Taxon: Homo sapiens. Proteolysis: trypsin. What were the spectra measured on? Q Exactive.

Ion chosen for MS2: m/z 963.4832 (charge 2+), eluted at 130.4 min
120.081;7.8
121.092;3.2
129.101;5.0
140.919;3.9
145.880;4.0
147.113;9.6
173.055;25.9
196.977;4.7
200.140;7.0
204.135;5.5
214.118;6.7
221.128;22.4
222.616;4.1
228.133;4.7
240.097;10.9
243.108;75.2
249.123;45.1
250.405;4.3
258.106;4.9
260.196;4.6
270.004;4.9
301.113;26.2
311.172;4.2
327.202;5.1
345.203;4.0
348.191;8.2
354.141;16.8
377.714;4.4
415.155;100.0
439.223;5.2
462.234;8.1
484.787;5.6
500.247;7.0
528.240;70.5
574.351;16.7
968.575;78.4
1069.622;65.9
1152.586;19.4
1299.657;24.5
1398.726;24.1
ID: (carb)-EQNIVFNAETYSNLIK, probability 90%
PTMs: carbamylation on the N-terminus; Formula: C85H132N22O29; Error: -0.6 ppm; Explained intensity: 57%; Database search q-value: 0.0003; Protein: Leucine-rich PPR motif-containing protein, mitochondrial (LRPPRC, P42704); Species: Homo sapiens; Measured neutral mass: 1924.952 Da
Identified fragments:
147.113 → y1
260.196 → y2
574.351 → y5
1152.586 → y10
1299.657 → y11
1398.726 → y12
173.055 → b1
301.113 → b2
415.155 → b3
528.240 → b4
129.101 → y1-18
500.247 → a4
200.140 → int. NI-28
228.133 → int. NI
243.108 → int. QN
327.202 → int. NIV
120.081 → imm F